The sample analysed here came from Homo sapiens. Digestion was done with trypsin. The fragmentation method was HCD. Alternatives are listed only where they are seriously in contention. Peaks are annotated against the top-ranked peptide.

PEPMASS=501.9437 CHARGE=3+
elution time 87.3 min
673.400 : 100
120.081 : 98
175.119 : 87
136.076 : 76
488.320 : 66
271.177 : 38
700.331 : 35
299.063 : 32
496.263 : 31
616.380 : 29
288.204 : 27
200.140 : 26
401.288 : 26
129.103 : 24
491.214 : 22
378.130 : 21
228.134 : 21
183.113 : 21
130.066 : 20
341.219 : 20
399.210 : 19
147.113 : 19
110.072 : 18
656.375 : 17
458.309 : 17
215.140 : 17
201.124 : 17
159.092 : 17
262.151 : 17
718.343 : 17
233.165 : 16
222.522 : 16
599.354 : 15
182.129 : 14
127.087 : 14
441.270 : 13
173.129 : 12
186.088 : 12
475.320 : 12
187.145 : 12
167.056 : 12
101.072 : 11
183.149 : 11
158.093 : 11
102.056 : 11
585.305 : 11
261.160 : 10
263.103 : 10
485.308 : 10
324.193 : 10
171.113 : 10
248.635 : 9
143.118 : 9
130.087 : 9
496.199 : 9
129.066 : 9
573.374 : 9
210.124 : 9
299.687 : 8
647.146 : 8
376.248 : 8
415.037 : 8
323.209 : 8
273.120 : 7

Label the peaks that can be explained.
a1 at 101.072 | imm(F) at 120.081 | int(IG-CO) at 143.118 | y1-NH3 at 158.093 | int(IG) at 171.113 | int(SL-CO) at 173.129 | y1 at 175.119 | int(SL-H2O) at 183.113 | int(GQ) at 186.088 | a2 at 200.140 | int(SL) at 201.124 | b2-H2O at 210.124 | b2 at 228.134 | int(LF-CO) at 233.165 | int(LF) at 261.160 | int(FD) at 263.103 | y2-NH3 at 271.177 | int(GQS) at 273.120 | y2 at 288.204 | y5-H2O^2 at 299.687 | b3-H2O at 323.209 | b3-NH3 at 324.193 | b3 at 341.219 | int(FDD) at 378.130 | y3 at 401.288 | y4 at 488.320 | int(LFDD) at 491.214 | b5-H2O at 585.305 | y5-NH3 at 599.354 | y5 at 616.380 | y6-NH3 at 656.375 | y6 at 673.400 | b6-H2O at 700.331 | b6 at 718.343

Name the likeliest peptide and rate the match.
QVLFDDIGQSLIR
Conf.: confident, 99%

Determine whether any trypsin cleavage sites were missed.
The peptide contains none.

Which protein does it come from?
Nuclear exosome regulator NRDE2 (NRDE2, Q9H7Z3), residues 614 to 626.